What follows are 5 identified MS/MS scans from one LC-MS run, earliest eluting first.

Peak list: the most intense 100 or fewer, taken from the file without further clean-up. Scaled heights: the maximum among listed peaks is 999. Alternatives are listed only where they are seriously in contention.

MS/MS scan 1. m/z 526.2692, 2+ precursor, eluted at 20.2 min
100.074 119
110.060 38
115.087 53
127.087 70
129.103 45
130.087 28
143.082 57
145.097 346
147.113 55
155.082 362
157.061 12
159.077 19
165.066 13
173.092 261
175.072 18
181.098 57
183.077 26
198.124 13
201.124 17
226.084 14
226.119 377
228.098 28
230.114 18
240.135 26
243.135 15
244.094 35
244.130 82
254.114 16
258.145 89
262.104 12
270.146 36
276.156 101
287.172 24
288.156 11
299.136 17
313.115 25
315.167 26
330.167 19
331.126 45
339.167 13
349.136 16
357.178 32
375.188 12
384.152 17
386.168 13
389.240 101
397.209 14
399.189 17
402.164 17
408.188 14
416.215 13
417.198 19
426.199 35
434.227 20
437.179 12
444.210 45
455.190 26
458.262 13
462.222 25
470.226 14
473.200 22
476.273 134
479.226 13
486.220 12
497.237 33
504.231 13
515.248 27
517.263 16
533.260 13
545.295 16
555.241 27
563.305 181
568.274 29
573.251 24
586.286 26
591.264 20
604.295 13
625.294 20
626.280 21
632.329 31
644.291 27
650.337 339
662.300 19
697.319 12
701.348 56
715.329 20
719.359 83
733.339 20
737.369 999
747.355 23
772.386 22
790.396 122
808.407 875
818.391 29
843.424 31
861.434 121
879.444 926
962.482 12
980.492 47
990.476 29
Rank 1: ATAASSSSLEK, high
Mods: none
Elemental formula: C42H74N12O19
Calculated mass: 1050.5193 Da
Precursor mass error: +4.3 ppm
Cleavages seen: 10 of 10
Annotation:
737.369 → y7
879.444 → y9
808.407 → y8
226.119 → b3-H2O
155.082 → b2-H2O
145.097 → a2
650.337 → y6
173.092 → b2
563.305 → y5
476.273 → y4
790.396 → y8-H2O
861.434 → y9-H2O
276.156 → y2
389.240 → y3
258.145 → y2-H2O
719.359 → y7-H2O
244.130 → b3
143.082 → int(AA)
147.113 → y1
115.087 → int(AA-CO)
980.492 → y10
129.103 → y1-H2O
270.146 → int(SSL-H2O)
244.094 → int(SSS-H2O)
632.329 → y6-H2O
130.087 → y1-NH3
315.167 → b4
287.172 → a4
159.077 → int(AS)
330.167 → int(SLE)
417.198 → int(SSLE)
230.114 → int(AAS)
175.072 → int(SS)
201.124 → int(SL)
545.295 → y5-H2O
517.263 → parent-H2O^2+
349.136 → int(SSSS)
243.135 → int(LE)
458.262 → y4-H2O
262.104 → int(SSS)
157.061 → int(SS-H2O)
375.188 → int(SSSL)
962.482 → y10-H2O
288.156 → int(SSL)

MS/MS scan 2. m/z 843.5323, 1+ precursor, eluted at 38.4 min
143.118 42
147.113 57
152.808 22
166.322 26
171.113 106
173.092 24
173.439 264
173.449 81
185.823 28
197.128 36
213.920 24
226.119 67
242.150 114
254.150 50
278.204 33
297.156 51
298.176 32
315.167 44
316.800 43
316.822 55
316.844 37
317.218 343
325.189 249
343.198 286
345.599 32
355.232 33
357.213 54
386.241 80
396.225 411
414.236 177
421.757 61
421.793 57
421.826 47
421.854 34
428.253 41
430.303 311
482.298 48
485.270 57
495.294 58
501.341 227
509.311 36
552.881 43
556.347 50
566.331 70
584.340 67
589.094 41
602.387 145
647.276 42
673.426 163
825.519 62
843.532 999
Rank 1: AVATALGLK, high
Mods: none
Elemental formula: C38H70N10O11
Calculated mass: 842.5226 Da
Precursor mass error: +2.9 ppm
Cleavages seen: 7 of 8
Species: Homo sapiens
Annotation:
843.532 → parent
396.225 → b5-H2O
317.218 → y3
430.303 → y4
343.198 → b4
325.189 → b4-H2O
501.341 → y5
414.236 → b5
673.426 → y7
602.387 → y6
242.150 → b3
171.113 → b2
386.241 → a5
566.331 → b7-H2O
584.340 → b7
825.519 → parent-H2O
147.113 → y1
357.213 → int(ATAL)
556.347 → a7
143.118 → a2
509.311 → b6-H2O
355.232 → int(ALGL)
173.092 → int(AT)

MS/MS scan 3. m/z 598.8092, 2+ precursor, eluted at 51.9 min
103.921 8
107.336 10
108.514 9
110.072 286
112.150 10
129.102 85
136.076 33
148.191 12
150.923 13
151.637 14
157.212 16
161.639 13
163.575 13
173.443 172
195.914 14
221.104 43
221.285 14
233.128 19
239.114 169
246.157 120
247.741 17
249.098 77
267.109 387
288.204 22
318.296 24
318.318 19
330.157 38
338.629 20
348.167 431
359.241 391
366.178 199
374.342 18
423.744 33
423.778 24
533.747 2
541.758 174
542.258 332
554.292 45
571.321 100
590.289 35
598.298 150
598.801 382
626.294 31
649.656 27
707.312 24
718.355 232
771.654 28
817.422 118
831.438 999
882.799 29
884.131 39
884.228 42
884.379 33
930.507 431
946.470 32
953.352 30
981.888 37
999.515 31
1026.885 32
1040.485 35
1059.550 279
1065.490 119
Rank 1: HEVPYPDARI, high
Mods: none
Elemental formula: C54H81N15O16
Calculated mass: 1195.5986 Da
Precursor mass error: +4.4 ppm
Cleavages seen: 6 of 9
Species: Homo sapiens
Annotation:
831.438 → y7
348.167 → b3-H2O
930.507 → y8
359.241 → y3
267.109 → b2
110.072 → immonium H
1059.550 → y9
366.178 → b3
239.114 → a2
598.298 → a5
571.321 → y5
249.098 → b2-H2O
554.292 → y5-NH3
590.289 → parent-NH3^2+
136.076 → immonium Y
626.294 → b5
288.204 → y2

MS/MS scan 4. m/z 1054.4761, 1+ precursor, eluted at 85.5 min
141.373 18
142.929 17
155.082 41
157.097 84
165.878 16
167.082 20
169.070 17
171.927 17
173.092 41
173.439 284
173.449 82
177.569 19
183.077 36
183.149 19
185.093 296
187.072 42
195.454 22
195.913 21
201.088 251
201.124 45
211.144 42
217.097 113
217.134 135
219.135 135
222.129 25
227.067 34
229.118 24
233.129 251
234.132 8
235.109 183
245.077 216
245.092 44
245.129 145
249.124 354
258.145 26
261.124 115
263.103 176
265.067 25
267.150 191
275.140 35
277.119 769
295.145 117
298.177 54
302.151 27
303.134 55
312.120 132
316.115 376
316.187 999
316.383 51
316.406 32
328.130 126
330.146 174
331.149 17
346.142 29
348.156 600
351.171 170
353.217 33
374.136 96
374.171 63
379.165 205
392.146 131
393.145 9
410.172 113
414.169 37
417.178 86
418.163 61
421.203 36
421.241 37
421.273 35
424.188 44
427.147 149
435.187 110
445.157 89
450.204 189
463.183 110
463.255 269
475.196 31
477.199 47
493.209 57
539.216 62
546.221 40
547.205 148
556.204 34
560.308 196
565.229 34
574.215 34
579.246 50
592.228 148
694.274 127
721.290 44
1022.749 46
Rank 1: FEAEDFPSL, high
Mods: none
Elemental formula: C49H67N9O17
Calculated mass: 1053.4655 Da
Precursor mass error: +3.2 ppm
Cleavages seen: 6 of 8
Species: Homo sapiens
Annotation:
316.187 → y3
277.119 → b2
348.156 → b3
316.115 → int(AED)
249.124 → a2
463.255 → y4
592.228 → b5
219.135 → y2
392.146 → int(EDF)
463.183 → int(AEDF)
374.136 → int(EDF-H2O)
445.157 → int(EAED)
298.177 → y3-H2O
477.199 → b4
201.124 → y2-H2O
721.290 → b6-H2O
574.215 → b5-H2O

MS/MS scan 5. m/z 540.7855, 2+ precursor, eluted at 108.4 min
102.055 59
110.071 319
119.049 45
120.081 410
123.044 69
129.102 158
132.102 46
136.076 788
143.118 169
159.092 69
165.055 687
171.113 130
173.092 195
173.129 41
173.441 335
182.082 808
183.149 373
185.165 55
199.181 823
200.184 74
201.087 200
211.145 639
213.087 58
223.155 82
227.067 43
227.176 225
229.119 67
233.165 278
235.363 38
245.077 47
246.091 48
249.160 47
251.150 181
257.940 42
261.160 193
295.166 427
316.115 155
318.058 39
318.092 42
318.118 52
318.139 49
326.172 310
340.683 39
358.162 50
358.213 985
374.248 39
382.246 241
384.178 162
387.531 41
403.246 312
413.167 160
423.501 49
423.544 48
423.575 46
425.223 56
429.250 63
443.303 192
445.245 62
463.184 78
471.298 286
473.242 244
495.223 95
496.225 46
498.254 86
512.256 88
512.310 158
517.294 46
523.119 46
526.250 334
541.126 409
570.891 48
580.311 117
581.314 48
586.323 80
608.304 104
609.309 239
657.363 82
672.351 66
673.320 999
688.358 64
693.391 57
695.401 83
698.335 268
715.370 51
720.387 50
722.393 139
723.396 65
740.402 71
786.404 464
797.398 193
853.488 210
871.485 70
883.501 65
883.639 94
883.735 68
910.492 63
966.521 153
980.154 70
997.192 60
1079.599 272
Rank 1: AEDPLFILY, high
Mods: none
Elemental formula: C53H77N9O15
Calculated mass: 1079.5539 Da
Precursor mass error: +2.3 ppm
Cleavages seen: 7 of 8
Species: Homo sapiens
Annotation:
673.320 → b6
358.213 → int(PLF)
182.082 → y1
136.076 → immonium Y
786.404 → b7
295.166 → y2
120.081 → immonium F
526.250 → b5
326.172 → int(DPL)
471.298 → int(PLFI)
473.242 → int(DPLF)
201.087 → b2
173.092 → a2
413.167 → b4
316.115 → b3
498.254 → a5
102.055 → immonium E

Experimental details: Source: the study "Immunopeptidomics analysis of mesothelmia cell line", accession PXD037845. The biological material was derived from Homo sapiens. HLA class I immunopeptidome of a patient-derived epithelioid mesothelioma cell line, explored to find candidate tumor antigens (cancer testis antigens, endogenous retrovirus-derived and modified peptides) for vaccines. HLA-I peptides were immunoprecipitated from one cell line and fractionated into 10 pooled RP-HPLC fractions, each analysed by LC-MS/MS. Digestion: none; peptides measured without protease treatment. The instrument used was Orbitrap Fusion.